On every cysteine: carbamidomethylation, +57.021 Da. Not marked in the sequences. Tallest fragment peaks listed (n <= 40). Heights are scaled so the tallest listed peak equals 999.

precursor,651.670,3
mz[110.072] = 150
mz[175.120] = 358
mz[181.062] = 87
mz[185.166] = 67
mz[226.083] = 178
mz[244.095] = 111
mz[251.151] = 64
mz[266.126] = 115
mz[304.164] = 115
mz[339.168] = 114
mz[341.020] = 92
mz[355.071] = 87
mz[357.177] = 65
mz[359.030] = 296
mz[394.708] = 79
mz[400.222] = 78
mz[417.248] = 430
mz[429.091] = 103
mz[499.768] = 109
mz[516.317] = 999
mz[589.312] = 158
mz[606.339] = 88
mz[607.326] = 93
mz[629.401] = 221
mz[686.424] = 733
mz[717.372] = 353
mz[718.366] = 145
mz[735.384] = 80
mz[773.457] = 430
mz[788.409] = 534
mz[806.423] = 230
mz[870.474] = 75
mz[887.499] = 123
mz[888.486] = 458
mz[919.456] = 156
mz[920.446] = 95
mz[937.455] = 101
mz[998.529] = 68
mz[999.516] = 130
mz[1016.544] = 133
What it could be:
#1 ENLLHQAMQN[Deamidated]SGIVLER - likely, 80%
#2 ENLLHQAMQ[Deamidated]NSGIVLER - long shot, 15%
Positional isomers that this scan does not fully resolve.
Species: Homo sapiens
Neutral mass: 1951.988 Da
Assigned peaks for the first candidate: 110.072 -> H immonium, 175.120 -> y1, 226.083 -> b2-H2O, 244.095 -> b2, 251.151 -> int(LH), 266.126 -> int(HQ), 304.164 -> y2, 339.168 -> b3-H2O, 357.177 -> b3, 394.708 -> b7-H2O^2, 400.222 -> y3-NH3, 417.248 -> y3, 499.768 -> y9-H2O^2, 516.317 -> y4, 589.312 -> b5-H2O, 607.326 -> b5, 629.401 -> y5, 686.424 -> y6, 717.372 -> b6-H2O, 735.384 -> b6, 773.457 -> y7, 788.409 -> b7-H2O, 806.423 -> b7, 870.474 -> y8-H2O, 888.486 -> y8, 919.456 -> b8-H2O, 937.455 -> b8, 998.529 -> y9-H2O, 999.516 -> y9-NH3, 1016.544 -> y9

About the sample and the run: The sample material stems from Homo sapiens. Cleavage enzyme: trypsin. Fragmentation | HCD.